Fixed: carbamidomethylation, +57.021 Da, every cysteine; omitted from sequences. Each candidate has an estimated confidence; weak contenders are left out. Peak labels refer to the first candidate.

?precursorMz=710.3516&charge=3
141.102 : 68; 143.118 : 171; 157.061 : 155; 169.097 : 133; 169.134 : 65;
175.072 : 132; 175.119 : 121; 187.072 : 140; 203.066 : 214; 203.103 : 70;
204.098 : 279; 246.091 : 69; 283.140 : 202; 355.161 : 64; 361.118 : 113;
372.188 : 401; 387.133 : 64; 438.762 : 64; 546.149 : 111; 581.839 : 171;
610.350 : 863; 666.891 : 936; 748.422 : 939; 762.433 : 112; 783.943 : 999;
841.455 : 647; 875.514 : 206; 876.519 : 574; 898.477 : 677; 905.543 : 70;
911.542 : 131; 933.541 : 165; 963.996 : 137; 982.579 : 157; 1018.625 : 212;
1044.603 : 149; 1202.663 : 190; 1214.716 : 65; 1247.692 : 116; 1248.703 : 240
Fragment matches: 175.07 [a2], 175.12 [y1], 187.07 [internal DA], 203.07 [b2], 246.09 [internal MN], 361.12 [internal DMN], 546.15 [b5-17], 581.84 [y10^2], 610.35 [y11^2], 666.89 [y12^2], 748.42 [y13^2], 783.94 [y14^2], 841.46 [y15^2], 898.48 [y16^2], 911.54 [y8-17], 964.00 [y17^2], 982.58 [y9-17], 1202.66 [y11-17]
Possible sequences:
1. SDMNDAYLGYASAVILRNR | confident
Mods: none; Theoretical neutral mass: 2128.0371 Da; Cleavages seen: 9 of 18

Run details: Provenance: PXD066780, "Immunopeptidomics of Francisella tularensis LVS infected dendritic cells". Prep note: protease digestion skipped. The mass spectrometer was Q Exactive.